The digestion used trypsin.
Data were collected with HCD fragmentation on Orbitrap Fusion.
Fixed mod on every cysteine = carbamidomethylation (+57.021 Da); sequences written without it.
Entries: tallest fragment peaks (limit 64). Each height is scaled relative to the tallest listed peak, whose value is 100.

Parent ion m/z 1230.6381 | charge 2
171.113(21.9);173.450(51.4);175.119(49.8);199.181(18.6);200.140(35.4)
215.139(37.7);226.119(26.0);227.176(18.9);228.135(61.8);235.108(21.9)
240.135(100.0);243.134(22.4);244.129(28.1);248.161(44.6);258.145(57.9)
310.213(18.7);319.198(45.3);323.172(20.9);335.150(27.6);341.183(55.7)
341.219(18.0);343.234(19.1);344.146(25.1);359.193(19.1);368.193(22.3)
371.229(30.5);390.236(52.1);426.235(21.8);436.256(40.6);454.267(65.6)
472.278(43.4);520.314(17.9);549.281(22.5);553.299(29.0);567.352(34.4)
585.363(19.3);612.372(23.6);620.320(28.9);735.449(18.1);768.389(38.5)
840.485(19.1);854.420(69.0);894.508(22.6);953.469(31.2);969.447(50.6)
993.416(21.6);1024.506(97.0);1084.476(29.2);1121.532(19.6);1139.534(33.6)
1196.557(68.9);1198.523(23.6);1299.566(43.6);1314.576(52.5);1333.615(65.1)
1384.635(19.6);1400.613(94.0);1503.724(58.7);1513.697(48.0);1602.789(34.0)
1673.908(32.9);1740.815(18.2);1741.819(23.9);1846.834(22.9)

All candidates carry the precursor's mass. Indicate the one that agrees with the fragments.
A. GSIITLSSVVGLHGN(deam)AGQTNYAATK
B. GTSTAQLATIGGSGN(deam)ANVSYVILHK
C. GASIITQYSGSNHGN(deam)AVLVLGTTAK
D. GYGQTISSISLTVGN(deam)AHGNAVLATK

A fits best.

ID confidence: secure, 99%
Fragment annotation:
248.16  y(2) +TK
319.20  y(3) +A
390.24  y(4) +A
553.30  y(5) +Y
768.39  y(7) +TN
953.47  y(9) +GQ
1024.51  y(10) +A
1139.53  y(11) +N(deam)
1196.56  y(12) +G
1333.62  y(13) +H
1503.72  y(15) +GL
1602.79  y(16) +V
258.15  b(3) +GSI
371.23  b(4) +I
472.28  b(5) +T
585.36  b(6) +L
1121.53  y(11)-18
240.14  b(3)-18
454.27  b(5)-18
567.35  b(6)-18
840.49  b(9)-18
343.23  a(4)
171.11  internal-GL
199.18  internal-II-28
215.14  internal-IT
226.12  internal-AAT-18
227.18  internal-II
235.11  internal-YA
244.13  internal-AAT